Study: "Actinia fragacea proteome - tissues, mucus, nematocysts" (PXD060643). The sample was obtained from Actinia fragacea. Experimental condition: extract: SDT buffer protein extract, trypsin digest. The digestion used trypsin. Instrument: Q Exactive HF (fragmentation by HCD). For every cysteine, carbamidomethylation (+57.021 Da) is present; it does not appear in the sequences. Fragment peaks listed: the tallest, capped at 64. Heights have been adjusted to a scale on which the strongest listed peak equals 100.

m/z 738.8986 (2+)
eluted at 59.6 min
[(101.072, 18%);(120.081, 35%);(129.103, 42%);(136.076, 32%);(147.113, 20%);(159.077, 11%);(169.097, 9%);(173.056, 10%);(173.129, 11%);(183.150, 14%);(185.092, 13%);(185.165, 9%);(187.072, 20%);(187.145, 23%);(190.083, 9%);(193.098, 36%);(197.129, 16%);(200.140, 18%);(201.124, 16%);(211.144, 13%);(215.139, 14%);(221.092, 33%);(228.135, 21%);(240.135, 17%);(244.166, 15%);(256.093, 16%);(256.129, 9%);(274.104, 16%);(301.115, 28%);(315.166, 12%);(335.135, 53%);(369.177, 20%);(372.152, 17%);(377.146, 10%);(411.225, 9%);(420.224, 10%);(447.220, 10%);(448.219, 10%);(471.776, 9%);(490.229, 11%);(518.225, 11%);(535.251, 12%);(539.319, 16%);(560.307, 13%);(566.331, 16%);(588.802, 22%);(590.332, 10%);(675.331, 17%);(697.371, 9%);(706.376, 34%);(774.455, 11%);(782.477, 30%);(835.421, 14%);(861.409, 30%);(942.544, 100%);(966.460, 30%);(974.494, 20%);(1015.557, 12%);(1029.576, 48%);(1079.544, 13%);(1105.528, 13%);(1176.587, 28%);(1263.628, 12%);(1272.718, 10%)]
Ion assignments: 147.11 is y1 +K; 590.33 is y5; 774.46 is y7 +AL; 942.54 is y9 +PA; 471.78 is y9^2; 1029.58 is y10 +S; 221.09 is b2 +GY; 335.14 is b3 +N; 448.22 is b4 +L; 535.25 is b5 +S; 129.10 is y1-18; 518.23 is b5-17; 193.10 is a2; 420.22 is a4; 240.14 is internal PAA; 256.13 is internal SPA; 315.17 is internal NLS; 566.33 is internal PAALNV; 136.08 is imm(Y)
Assignment: GYNLSPAALNVMVK
P(correct): 99%
Elemental formula: C66H109N17O19S; Calculated monoisotopic mass: 1475.7806 Da; Precursor mass error: +1.4 ppm; Share of listed intensity explained: 40%; Bond coverage: 7 of 13; Source protein: Sorcin-like isoform X1 (LOC116305206, A0A6P8IVC6)